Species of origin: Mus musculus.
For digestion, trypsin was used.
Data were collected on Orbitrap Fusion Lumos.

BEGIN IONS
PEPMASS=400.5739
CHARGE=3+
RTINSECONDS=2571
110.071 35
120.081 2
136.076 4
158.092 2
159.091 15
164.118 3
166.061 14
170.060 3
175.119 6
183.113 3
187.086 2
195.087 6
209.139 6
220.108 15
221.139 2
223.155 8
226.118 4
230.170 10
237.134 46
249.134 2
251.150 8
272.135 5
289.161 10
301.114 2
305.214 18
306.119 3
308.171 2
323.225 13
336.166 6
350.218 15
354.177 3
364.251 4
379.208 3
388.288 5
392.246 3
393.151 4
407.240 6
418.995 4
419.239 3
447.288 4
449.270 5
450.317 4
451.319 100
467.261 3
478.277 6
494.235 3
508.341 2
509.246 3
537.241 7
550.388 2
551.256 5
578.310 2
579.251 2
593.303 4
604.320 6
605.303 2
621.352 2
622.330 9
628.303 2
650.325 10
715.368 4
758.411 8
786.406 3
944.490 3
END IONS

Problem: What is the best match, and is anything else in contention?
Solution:
1. VHIGADGVK[+304.2071] (prob. 0.99)

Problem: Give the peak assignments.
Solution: 110.071 [imm(H)], 209.139 [a2], 223.155 [internal-HI-CO], 237.134 [b2], 251.150 [internal-HI], 301.114 [internal-GADG], 305.214 [tag ion], 308.171 [internal-HIG], 350.218 [b3], 379.208 [internal-HIGA], 407.240 [b4], 451.319 [y1], 478.277 [b5], 550.388 [y2], 593.303 [b6], 622.330 [a7], 650.325 [b7]

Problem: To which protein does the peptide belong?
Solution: AHNAK nucleoprotein (Ahnak, E9Q616), residues 5118 to 5126.